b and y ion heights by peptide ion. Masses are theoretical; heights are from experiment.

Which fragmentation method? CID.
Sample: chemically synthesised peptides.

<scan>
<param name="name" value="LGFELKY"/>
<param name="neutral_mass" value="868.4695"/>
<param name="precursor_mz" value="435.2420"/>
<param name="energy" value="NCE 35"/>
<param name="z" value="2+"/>
<mz>699.371 756.393 688.403 350.189 182.081 423.260 552.303 560.308 171.113 447.224 310.176 318.181 276.655 344.705 378.700</mz>
<intensity>1.00 0.80 0.79 0.72 0.67 0.53 0.50 0.44 0.33 0.25 0.22 0.16 0.10 0.10 0.04</intensity>
<assignment>"y5" "y6" "b6" "y5++" "y1" "y3" "y4" "b5" "b2" "b4" "y2" "b3" "y4++" "b6++" "y6++"</assignment>
</scan>

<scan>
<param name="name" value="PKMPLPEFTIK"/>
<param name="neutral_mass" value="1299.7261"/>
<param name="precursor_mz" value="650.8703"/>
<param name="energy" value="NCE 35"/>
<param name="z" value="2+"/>
<mz>944.545 1075.586 357.195 226.155 734.408 602.344 538.296 567.332 577.818 1154.628 508.313 793.428 260.197 397.217 472.776 847.492 1041.544</mz>
<intensity>1.00 0.51 0.34 0.16 0.10 0.08 0.07 0.06 0.03 0.03 0.02 0.02 0.01 0.01 0.01 0.01 0.01</intensity>
<assignment>"y8" "y9" "b3" "b2" "y6" "y10++" "y9++" "b5" "b10++" "b10" "y4" "b7" "y2" "b7++" "y8++" "y7" "b9"</assignment>
</scan>

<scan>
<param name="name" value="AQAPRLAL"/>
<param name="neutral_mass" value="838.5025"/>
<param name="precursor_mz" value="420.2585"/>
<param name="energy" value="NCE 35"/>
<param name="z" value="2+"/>
<mz>640.414 569.377 200.103 271.140 354.711 708.415 384.740 637.378 132.102 203.139 320.711 319.193 524.294</mz>
<intensity>1.00 0.61 0.51 0.33 0.18 0.11 0.04 0.03 0.02 0.02 0.02 0.01 0.01</intensity>
<assignment>"y6" "y5" "b2" "b3" "b7++" "b7" "y7++" "b6" "y1" "y2" "y6++" "b6++" "b5"</assignment>
</scan>

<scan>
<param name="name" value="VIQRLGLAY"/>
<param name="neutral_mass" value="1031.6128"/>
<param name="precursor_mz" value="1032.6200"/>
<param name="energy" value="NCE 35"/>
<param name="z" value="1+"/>
<mz>851.546 497.319 780.509 692.409 820.468 610.404 667.425 341.218 423.224 933.552 536.308</mz>
<intensity>1.00 0.36 0.29 0.16 0.10 0.09 0.08 0.05 0.04 0.04 0.02</intensity>
<assignment>"b8" "b4" "b7" "y6" "y7" "b5" "b6" "b3" "y4" "y8" "y5"</assignment>
</scan>

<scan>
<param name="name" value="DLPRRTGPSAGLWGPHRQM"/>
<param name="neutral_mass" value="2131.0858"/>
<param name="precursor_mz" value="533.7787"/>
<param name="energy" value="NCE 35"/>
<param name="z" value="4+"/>
<mz>611.339 668.330 725.351 554.797 334.668 704.378 732.889 661.685 363.179 571.277 618.999 434.218 469.921 566.966 576.790 602.981 620.306 911.430 298.503 447.251 512.761 541.272</mz>
<intensity>1.00 0.93 0.37 0.30 0.28 0.26 0.26 0.21 0.19 0.19 0.16 0.14 0.05 0.05 0.05 0.05 0.05 0.05 0.02 0.02 0.02 0.02</intensity>
<assignment>"b12++" "y5" "y6" "b11++" "y5++" "b13++" "b14++" "b18+++" "y6++" "y4" "b17+++" "y3" "b13+++" "b16+++" "y10++" "y16+++" "y11++" "y7" "b8+++" "b8++" "y8++" "y9++"</assignment>
</scan>

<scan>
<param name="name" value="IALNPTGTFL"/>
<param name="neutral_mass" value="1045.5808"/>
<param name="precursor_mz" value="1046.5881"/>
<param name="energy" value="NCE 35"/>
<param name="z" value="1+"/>
<mz>635.340 915.493 749.383 768.425 862.467 667.377 610.356 412.255 538.287 933.504 509.308</mz>
<intensity>1.00 0.44 0.29 0.24 0.10 0.07 0.06 0.02 0.02 0.02 0.01</intensity>
<assignment>"y6" "b9" "y7" "b8" "y8" "b7" "b6" "b4" "y5" "y9" "b5"</assignment>
</scan>

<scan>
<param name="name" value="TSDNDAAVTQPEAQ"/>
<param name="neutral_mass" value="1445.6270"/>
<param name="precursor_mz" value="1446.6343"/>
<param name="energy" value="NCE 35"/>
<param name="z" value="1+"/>
<mz>1003.433 1300.565 572.267 875.374 1229.528 444.209 533.184 673.315 774.326 675.258 914.458 1100.485 604.221</mz>
<intensity>1.00 0.61 0.48 0.18 0.18 0.14 0.05 0.05 0.05 0.02 0.02 0.02 0.01</intensity>
<assignment>"b10" "b13" "y5" "b9" "b12" "y4" "b5" "y6" "b8" "b7" "y9" "b11" "b6"</assignment>
</scan>

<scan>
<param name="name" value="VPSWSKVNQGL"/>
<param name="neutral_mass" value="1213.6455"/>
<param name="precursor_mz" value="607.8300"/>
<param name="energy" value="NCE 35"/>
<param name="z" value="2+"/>
<mz>558.296 745.420 1018.532 931.500 658.388 470.240 431.225 542.283 685.367 784.435 898.478 197.128 509.769 513.772 557.272 284.160 317.182 530.293 1026.537 1115.584 466.253</mz>
<intensity>1.00 0.24 0.21 0.12 0.06 0.05 0.04 0.04 0.04 0.04 0.04 0.03 0.03 0.03 0.03 0.02 0.02 0.02 0.02 0.02 0.01</intensity>
<assignment>"y10++" "y7" "y9" "y8" "y6" "b4" "y4" "b10++" "b6" "b7" "b8" "b2" "y9++" "b9++" "b5" "b3" "y3" "y5" "b9" "y10" "y8++"</assignment>
</scan>

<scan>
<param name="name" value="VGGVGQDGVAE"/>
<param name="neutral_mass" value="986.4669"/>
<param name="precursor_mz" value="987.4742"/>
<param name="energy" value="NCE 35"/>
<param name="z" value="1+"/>
<mz>769.384 840.421 831.384 675.294 613.294 670.315 498.267 774.363 888.406 618.273 313.187 490.214</mz>
<intensity>1.00 0.94 0.31 0.30 0.26 0.13 0.09 0.08 0.08 0.07 0.01 0.01</intensity>
<assignment>"b9" "b10" "y9" "y7" "b7" "b8" "b6" "y8" "y10" "y6" "b4" "y5"</assignment>
</scan>